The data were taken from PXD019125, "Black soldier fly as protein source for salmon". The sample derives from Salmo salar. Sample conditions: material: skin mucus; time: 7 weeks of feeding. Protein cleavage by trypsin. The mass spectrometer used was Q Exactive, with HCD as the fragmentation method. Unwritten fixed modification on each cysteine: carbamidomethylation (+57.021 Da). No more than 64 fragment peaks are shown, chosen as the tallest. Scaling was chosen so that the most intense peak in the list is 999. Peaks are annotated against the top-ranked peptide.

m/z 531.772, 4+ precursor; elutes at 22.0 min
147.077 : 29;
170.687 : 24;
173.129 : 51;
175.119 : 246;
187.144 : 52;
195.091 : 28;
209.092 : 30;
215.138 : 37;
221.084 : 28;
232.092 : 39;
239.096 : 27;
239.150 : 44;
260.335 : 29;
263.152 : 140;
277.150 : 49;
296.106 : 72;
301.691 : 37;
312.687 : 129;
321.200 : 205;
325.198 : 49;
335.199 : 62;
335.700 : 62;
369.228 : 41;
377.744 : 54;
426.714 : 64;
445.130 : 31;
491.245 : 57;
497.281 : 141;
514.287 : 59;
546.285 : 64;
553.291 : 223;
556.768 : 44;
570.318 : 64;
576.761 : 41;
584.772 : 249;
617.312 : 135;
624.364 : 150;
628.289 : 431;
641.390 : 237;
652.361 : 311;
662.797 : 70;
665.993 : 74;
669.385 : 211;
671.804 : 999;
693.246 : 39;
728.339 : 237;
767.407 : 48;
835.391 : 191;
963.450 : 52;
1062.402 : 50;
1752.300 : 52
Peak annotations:
- y1 +R, 175.119
- y7(2+), 426.714
- y10(2+) +GMQ, 584.772
- y11(2+) +S, 628.289
- y12(2+) +S, 671.804
- y13(2+) +I, 728.339
- y18(3+), 665.993
- b5, 570.318
- b6 +V, 669.385
- b6(2+), 335.199
- y4-17, 546.285
- y5-17, 617.312
- y7-17, 835.391
- y8-17, 963.450
- y12-18(2+), 662.797
- b3-17, 325.198
- b5-17, 553.291
- b5-17(2+), 277.150
- b6-17, 652.361
- a6, 641.390
- int. SSG, 232.092
Ranking:
#1 KGRPMVISSGMQSMATMRR 90%
Mods: none
Calculated monoisotopic mass: 2123.0584 Da
Intensity explained: 69%
Backbone bonds with an ion: 8 of 18
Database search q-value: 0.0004
Measured neutral mass: 2123.059 Da